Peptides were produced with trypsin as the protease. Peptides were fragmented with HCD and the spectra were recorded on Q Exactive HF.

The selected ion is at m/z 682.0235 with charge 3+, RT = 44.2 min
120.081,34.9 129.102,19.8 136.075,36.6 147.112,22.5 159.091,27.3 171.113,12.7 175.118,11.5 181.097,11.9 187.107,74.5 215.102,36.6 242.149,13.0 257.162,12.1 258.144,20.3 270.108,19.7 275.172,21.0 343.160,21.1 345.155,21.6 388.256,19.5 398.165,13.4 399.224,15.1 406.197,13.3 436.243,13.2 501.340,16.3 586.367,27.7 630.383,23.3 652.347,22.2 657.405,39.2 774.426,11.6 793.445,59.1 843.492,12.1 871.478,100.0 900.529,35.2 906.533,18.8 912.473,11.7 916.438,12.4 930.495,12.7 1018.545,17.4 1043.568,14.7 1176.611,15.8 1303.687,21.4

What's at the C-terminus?
Lysine, K.

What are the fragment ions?
129.102 y1-H2O, 136.075 Y immonium, 147.112 y1, 187.107 a2, 215.102 b2, 242.149 internal QL, 257.162 y2-H2O, 258.144 y2-NH3, 270.108 internal PGD, 275.172 y2, 343.160 b3, 388.256 y3, 398.165 internal PGDQ, 399.224 internal PTLS, 406.197 internal LYE, 501.340 y4, 630.383 y5, 652.347 y11^2, 793.445 y6, 906.533 y7, 1303.687 y11

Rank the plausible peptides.
DVQPTLSPGDQLYEIIQK
Reliability: 99%
Next best: none in contention

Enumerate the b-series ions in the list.
b2 and b3.

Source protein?
Peptidoglycan-recognition protein (A0A4X1W2B2), residues 199 to 216; the same sequence is also encoded elsewhere (other genes: 2).